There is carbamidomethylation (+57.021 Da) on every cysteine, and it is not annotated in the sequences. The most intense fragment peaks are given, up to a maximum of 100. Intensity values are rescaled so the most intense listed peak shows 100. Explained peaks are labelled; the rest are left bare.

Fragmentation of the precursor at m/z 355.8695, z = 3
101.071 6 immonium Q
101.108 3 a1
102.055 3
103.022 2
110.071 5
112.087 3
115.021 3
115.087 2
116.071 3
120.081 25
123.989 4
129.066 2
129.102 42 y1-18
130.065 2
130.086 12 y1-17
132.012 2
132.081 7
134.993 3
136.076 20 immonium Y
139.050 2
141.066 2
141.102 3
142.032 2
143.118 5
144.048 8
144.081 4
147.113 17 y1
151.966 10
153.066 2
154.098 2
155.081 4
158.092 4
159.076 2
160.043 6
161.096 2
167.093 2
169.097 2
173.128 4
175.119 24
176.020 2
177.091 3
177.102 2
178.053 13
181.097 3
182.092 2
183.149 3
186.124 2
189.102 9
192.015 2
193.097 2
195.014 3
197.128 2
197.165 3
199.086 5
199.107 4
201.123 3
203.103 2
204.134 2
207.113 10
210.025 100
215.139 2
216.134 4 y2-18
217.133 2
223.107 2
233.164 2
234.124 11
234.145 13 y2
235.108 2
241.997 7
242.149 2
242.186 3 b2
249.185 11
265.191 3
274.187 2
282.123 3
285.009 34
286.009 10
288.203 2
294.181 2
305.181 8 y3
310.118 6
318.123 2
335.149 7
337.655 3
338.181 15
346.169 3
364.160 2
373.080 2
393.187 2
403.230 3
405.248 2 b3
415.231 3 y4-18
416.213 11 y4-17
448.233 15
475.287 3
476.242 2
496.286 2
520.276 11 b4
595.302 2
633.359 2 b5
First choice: KLYDIQASK - 0.99
Chemical formula: C48H80N12O15 | Share of listed intensity explained: 24% | Bond coverage: 7 of 8 | Neutral mass: 1064.587 Da | Order not shown by the fragments: K1-L2

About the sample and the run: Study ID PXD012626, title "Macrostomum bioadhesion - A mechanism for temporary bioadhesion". The specimen is from Macrostomum lignano. Sample conditions: strain: DV1; material: adhesive footprints. The protease here was trypsin. MS2 spectra: HCD, acquired on Q Exactive.